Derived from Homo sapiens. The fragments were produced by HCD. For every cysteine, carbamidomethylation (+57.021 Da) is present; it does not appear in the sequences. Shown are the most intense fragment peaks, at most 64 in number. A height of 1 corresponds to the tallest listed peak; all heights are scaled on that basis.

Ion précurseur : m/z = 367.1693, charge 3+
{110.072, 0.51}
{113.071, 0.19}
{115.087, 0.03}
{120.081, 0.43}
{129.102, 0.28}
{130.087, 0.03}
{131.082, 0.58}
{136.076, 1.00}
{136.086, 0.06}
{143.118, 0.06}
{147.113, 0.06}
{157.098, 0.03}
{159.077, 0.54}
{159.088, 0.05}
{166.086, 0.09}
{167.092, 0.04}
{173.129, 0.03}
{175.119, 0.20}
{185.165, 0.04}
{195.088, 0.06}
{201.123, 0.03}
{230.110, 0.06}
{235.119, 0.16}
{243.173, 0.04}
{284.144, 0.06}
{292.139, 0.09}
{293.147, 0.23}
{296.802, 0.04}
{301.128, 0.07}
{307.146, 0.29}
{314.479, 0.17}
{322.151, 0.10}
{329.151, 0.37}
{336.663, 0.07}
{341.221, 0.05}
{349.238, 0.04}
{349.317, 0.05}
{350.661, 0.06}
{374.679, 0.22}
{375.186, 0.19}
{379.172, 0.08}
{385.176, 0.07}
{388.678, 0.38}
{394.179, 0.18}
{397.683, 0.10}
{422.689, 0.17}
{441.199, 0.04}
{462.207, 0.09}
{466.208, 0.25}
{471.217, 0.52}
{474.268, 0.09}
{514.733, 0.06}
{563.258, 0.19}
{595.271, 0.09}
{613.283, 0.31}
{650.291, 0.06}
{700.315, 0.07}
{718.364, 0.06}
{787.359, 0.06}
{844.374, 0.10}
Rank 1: ASPGHSPHYF
Assignment confidence: 99%
Mods: none | Molecular formula: C51H66N14O14 | Mass error: -2.0 ppm | Explained intensity: 65% | Source protein: Nuclear pore membrane glycoprotein 210 (NUP210, Q8TEM1)
Annotated peaks:
110.072 → imm H
120.081 → imm F
131.082 → a2
136.076 → imm Y
159.077 → b2
166.086 → y1
167.092 → int(GH-CO)
195.088 → int(GH)
235.119 → int(PH)
292.139 → int(PGH)
301.128 → int(HY)
314.479 → y8(3+)
322.151 → int(HSP)
329.151 → y2
379.172 → int(SPGH)
385.176 → y6-H2O(2+)
394.179 → y6(2+)
422.689 → y7(2+)
462.207 → y8-H2O(2+)
466.208 → y3
471.217 → y8(2+)
514.733 → y9(2+)
563.258 → y4
613.283 → int(PGHSPH)
650.291 → y5
787.359 → y6
844.374 → y7